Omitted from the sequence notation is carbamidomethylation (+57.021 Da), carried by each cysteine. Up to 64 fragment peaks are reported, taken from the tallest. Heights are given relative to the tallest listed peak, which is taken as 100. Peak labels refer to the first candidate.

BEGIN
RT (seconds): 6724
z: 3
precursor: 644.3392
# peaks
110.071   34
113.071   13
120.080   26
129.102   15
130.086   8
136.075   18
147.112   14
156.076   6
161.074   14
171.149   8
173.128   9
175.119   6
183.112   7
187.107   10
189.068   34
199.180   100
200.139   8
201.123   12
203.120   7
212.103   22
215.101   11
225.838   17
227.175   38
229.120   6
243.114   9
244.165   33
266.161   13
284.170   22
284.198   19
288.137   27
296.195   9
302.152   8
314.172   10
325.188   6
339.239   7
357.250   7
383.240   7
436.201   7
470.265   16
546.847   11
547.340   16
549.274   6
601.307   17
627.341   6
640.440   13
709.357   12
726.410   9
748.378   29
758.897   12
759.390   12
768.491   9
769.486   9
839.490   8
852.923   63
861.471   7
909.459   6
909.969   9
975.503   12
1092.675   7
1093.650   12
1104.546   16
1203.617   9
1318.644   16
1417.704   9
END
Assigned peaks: 110.071 Imm-H, 120.080 Imm-F, 129.102 y1-H2O, 130.086 y1-NH3, 147.112 y1, 161.074 internal GM-CO, 187.107 internal SV, 189.068 internal GM, 199.180 a2, 215.101 internal VD, 227.175 b2, 266.161 y2-H2O, 284.170 y2, 284.198 b3, 288.137 internal GMV, 302.152 internal LGM, 314.172 internal VVD, 383.240 y3, 470.265 y4, 601.307 y5, 709.357 y12 2+, 748.378 y6, 758.897 y13 2+, 852.923 y15 2+, 861.471 y7, 909.459 y16 2+, 975.503 y8, 1104.546 y9, 1203.617 y10, 1318.644 y11, 1417.704 y12
Leading candidate: LLGMVVDVENLFMSVHK
Confidence in the match: 99%
PTMs: none; Chemical formula: C87H143N21O24S2; Mass error: -5.1 ppm; Share of listed intensity explained: 65%; Backbone bonds with an ion: 16 of 16; Observed mass: 1929.996 Da; Order not shown by the fragments: none

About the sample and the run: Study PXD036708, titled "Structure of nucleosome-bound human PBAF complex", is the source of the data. The analysed material came from Homo sapiens. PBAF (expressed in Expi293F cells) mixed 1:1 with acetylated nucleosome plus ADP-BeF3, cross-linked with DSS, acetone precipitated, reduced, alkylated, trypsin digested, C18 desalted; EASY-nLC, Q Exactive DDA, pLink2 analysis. The sample: strain: Expi293F; material: purified recombinant PBAF complex bound to acetylated nucleosome; treatment: DSS cross-linking with ADP-BeF3. Digestion of the proteins employed trypsin. These are HCD spectra acquired on Q Exactive.